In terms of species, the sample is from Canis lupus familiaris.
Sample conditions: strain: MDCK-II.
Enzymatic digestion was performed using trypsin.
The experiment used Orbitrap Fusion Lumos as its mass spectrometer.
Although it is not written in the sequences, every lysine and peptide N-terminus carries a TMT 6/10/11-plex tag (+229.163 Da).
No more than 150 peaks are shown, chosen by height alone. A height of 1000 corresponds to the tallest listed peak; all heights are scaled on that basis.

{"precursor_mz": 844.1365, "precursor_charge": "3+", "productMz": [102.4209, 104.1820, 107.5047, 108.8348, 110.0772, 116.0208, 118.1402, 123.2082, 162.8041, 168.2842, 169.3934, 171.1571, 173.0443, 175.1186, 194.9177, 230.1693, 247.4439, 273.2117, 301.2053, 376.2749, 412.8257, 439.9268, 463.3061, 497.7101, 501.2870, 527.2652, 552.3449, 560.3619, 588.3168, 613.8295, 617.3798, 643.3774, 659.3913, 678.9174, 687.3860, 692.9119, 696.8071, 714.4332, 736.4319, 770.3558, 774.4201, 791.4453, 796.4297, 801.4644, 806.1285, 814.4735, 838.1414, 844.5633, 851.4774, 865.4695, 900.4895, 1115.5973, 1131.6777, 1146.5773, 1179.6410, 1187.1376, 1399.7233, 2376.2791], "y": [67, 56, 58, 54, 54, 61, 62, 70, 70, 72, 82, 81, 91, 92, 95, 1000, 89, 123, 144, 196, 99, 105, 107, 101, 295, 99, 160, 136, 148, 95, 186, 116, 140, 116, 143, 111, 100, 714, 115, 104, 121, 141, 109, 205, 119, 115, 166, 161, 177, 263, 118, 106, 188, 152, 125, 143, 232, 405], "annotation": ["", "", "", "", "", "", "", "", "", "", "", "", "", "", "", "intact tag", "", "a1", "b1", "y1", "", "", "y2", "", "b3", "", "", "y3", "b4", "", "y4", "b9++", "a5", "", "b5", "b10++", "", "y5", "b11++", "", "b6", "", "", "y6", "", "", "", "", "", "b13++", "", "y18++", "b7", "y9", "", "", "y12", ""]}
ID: AAESVSKPGVSEESPGPSK (0.99)
Molecular formula: C101[13C]12H187N24[15N]3O37 | Precursor error: -0.7 ppm | Share of listed intensity explained: 56% | Cleavages seen: 15 of 18 | Organism: Canis lupus | Measured neutral mass: 2529.388 Da